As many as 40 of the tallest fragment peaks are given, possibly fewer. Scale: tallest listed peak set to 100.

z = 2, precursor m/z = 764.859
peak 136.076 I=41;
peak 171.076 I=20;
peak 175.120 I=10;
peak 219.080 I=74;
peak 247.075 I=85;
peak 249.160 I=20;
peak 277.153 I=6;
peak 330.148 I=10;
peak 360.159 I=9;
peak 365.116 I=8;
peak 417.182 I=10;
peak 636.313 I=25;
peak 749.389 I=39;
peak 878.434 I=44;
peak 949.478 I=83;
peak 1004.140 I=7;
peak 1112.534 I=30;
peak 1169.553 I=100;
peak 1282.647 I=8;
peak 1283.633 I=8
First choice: DMIGYAELNEAFR, 99%
Calculated monoisotopic mass: 1527.7028 Da; Intensity explained: 88%; Cleavages seen: 8 of 12; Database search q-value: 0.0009; Neutral mass: 1527.703 Da
Annotated peaks: 136.076: Imm-Y, 175.120: y1, 219.080: a2, 247.075: b2, 360.159: b3, 417.182: b4, 636.313: y5, 749.389: y6, 878.434: y7, 949.478: y8, 1112.534: y9, 1169.553: y10, 1282.647: y11

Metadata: Experimental condition: organism: Medusavirus; material: purified virus particles; extract: whole virion proteins, tryptic digest; genome: AP018495. Peptides were generated by digestion with trypsin. Acquisition instrument: Q Exactive Plus.